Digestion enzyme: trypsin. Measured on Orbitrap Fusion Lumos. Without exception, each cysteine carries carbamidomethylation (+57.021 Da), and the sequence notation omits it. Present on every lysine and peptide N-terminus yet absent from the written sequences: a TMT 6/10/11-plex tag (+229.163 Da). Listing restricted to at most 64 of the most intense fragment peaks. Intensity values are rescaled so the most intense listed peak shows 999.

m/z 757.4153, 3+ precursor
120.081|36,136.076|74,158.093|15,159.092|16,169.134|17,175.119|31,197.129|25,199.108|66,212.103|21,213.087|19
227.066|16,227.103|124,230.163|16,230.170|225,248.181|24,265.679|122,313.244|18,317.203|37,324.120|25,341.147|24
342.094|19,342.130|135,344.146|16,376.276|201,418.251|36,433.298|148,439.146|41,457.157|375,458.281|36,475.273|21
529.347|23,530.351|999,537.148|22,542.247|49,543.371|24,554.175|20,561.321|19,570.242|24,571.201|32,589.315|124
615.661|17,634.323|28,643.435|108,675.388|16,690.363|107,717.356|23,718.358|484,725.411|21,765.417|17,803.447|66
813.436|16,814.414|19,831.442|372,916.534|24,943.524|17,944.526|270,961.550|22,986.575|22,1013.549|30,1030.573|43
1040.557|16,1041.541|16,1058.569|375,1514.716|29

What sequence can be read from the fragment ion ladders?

For precursor m/z 757.4153 and charge 3+: neutral mass 2269.224 Da.

y series, C-terminal residue first, counted from water plus a proton (19.018):
y1 376.276: +357.258 = K(+229.16)
y2 433.298: +57.022 = G
y3 530.351: +97.053 = P
y4 643.435: +113.084 = L/I
y 986.575: +343.140 = an unread stretch
From the last y ion to the whole peptide (MH+): 1283.66 = an unread stretch

The b ladder begins at 1.007 (a proton) and is read from the N-terminus:
b1 317.203: +316.196 = S with the terminal +229.16
b2 418.251: +101.048 = T
b3 475.273: +57.022 = G
b4 589.315: +114.042 = N
b5 718.358: +129.043 = E
b6 831.442: +113.084 = L/I
b7 944.526: +113.084 = L/I
b8 1058.569: +114.043 = N
b 1514.716: +456.147 = an unread stretch

From b 1058.569, y 986.575 and the neutral mass: 226.09 = a mass that would fit E + P
From b 1514.716, y 986.575 and the neutral mass: 230.05 = tentatively D + D
From b 1514.716, y 643.435 and the neutral mass: 113.09 = L/I

These steps get as far as STGNELLN(226.09 Da)(230.05 Da)LLPGK, leaving the gaps open. Read L as L or I.

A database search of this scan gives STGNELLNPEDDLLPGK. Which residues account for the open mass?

226.09 Da is PE, whose residues add up to 226.095.
230.05 Da is DD, whose residues add up to 230.054.
Peptide mass: 2269.221 Da (calculated).

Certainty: 99%
Annotation: internal PE-28 (199.108), internal NP (212.103), internal PE (227.103), whole tag (230.170), y3(2+) (265.679), b1 (317.203), internal PED-18 (324.120), internal NPE (341.147), internal PED (342.130), internal DDL (344.146), y1 (376.276), b2 (418.251), y2 (433.298), internal PEDD (457.157), b3 (475.273), y3 (530.351), a4 (561.321), internal PEDDL (570.242), b4 (589.315), y4 (643.435), a5 (690.363), b5 (718.358), a6 (803.447), b6-18 (813.436), b6-17 (814.414), b6 (831.442), a7 (916.534), b7 (944.526), y7 (986.575), a8 (1030.573), b8-18 (1040.557), b8-17 (1041.541), b8 (1058.569), b12 (1514.716)